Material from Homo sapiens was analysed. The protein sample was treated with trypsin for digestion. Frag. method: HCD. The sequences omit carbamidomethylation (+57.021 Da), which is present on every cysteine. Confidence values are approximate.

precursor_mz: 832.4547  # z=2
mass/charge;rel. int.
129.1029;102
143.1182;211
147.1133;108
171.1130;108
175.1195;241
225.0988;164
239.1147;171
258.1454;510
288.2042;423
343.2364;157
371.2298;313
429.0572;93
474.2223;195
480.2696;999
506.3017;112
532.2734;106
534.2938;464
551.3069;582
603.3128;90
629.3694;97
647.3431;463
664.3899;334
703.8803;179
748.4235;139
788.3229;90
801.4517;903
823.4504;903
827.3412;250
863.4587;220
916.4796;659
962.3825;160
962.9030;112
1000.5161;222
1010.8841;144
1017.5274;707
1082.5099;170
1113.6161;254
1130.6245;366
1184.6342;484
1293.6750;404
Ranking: {"SGLIYLTN(+0.98)HIAPHAR": 0.99}
Modifications: deamidation on N8; Monoisotopic mass: 1662.8842 Da; Mass error: +6.4 ppm; Explained intensity: 76%; Backbone bonds with an ion: 10 of 14; From protein: DNA-binding protein Ikaros (IKZF1, Q13422); Residues whose order the peaks leave open: S1-L3, P12-A14
Ion assignments: {"int GL-CO": 143.12, "int GL": 171.11, "y1+": 175.12, "b3+": 258.15, "a4+": 343.24, "b4+": 371.23, "y4+": 480.27, "a5+": 506.30, "b5+": 534.29, "y5+": 551.31, "b6-H2O+": 629.37, "y11++": 647.34, "y6+": 664.39, "y12++": 703.88, "b7+": 748.42, "y7+": 801.45, "p-H2O++": 823.45, "b8+": 863.46, "y8+": 916.48, "b9+": 1000.52, "y9+": 1017.53, "b11+": 1184.63, "y11+": 1293.68}